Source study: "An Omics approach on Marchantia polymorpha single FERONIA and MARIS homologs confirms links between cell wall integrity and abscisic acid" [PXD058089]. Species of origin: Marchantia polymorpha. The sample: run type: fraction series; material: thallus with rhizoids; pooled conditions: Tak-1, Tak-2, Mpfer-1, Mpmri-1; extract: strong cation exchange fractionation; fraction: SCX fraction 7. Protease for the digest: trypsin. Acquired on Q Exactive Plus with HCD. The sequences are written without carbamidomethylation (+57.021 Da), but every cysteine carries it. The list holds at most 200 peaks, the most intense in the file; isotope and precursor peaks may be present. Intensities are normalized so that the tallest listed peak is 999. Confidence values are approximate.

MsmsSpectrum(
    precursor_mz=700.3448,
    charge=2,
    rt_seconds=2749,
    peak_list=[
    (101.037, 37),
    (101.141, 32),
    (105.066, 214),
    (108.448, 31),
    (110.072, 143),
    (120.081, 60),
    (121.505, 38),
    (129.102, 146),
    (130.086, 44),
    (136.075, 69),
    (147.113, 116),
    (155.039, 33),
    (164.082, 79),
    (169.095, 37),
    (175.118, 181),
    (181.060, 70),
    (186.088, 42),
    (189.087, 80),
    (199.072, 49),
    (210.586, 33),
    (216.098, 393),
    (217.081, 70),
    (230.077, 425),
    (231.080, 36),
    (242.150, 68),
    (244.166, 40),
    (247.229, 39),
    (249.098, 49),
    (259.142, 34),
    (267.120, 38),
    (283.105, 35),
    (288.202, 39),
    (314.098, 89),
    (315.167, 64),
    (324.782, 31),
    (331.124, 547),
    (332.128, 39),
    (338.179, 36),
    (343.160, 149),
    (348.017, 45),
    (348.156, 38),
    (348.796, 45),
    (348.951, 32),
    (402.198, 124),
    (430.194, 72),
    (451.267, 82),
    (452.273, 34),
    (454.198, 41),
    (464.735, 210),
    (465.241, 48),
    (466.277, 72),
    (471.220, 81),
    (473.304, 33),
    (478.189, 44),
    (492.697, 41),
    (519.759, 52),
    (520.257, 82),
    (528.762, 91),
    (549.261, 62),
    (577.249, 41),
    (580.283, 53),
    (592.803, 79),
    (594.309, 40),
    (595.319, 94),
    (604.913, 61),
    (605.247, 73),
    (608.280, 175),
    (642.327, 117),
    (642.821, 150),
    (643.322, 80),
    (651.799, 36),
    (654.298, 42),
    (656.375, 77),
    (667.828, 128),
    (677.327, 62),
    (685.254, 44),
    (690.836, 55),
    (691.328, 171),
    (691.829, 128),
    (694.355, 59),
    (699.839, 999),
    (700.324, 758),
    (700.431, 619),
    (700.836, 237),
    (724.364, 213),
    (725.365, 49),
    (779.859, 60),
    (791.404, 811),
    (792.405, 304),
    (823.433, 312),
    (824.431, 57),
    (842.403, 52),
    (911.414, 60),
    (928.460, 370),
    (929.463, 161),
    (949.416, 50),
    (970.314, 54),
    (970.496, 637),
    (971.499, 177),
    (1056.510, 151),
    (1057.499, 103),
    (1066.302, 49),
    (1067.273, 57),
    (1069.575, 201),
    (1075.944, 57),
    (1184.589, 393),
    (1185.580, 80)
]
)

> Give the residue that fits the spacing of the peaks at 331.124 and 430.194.
The gap is 99.070, which matches valine (V), residue mass 99.068.

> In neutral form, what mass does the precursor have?
Take the m/z, subtract 1.00728, multiply what remains by 2, and you get 1398.675 Da.

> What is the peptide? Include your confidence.
SQDVFVEEYRK
P(correct): 99%

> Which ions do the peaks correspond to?
ion	m/z
y(7)	970.50
b(3)	331.12
y(9)	1184.59
b(2)	216.10
y(6)	823.43
y(5)	724.36
y(8)	1069.58
y(7) isotope	971.50
internal QDV	343.16
y(1)-18	129.10
a(4)	402.20
y(1)	147.11
y(4)	595.32
b(3)-17	314.10
y(9)^2	592.80
y(3)	466.28
b(4)	430.19
Imm-Y	136.08
Imm-F	120.08
y(6) isotope	824.43
b(2)-17	199.07
y(5) isotope	725.37
y(1)-17	130.09
b(3) isotope	332.13

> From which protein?
Rieske domain-containing protein (AXG93_1333s1100, A0A176WP47), residues 432 to 442.

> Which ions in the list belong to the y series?
y1, y3, y4, y5, y6, y7, y8 and y9.

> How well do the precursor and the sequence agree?
That is an error of -2.1 ppm, since the calculated m/z is 700.3462.